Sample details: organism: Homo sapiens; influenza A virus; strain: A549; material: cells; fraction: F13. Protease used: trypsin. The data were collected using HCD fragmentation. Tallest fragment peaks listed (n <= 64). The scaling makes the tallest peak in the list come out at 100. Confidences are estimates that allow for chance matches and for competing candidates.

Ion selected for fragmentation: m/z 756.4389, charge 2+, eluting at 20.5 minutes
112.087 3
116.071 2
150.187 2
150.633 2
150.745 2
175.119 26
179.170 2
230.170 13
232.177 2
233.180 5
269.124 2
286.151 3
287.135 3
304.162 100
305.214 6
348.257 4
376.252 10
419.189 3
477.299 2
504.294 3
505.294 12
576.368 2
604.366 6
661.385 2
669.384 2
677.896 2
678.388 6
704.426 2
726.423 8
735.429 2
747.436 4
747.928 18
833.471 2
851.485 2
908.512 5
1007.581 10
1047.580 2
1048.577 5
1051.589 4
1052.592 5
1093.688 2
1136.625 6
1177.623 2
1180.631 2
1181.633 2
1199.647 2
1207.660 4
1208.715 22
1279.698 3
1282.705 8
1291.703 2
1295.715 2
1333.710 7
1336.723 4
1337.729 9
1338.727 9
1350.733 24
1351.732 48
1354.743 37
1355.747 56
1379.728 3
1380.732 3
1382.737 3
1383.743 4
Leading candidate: (tmtpro)-AEVGK(tmtpro)DER
Posterior probability: 0.99
Molecular formula: C52[13C]14H112N14[15N]4O21 | Precursor mass error: +2.1 ppm | Intensity explained: 46% | Bonds covered: 7 of 7 | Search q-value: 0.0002 | Organism: Homo sapiens | Neutral mass: 1510.863 Da | Order taken from the database: none
Peaks accounted for: y1 +R = 175.119 | y2 +E = 304.162 | y3 +D = 419.189 | y4 +K(tmtpro) = 851.485 | y5 +G = 908.512 | y6 +V = 1007.581 | y6^2 = 504.294 | y7 +E = 1136.625 | b1 +(tmtpro)-A = 376.252 | b2 +E = 505.294 | b3 +V = 604.366 | b4 +G = 661.385 | b5 +K(tmtpro) = 1093.688 | b6 +D = 1208.715 | b7^2 +E = 669.384 | y2-18 = 286.151 | y2-17 = 287.135 | a1 = 348.257 | a2 = 477.299 | a3 = 576.368 | parent-18^2 = 747.436 | parent-17^2 = 747.928 | int VGK(tmtpro)D = 704.426 | Imm-R-17 = 112.087 | whole tag = 305.214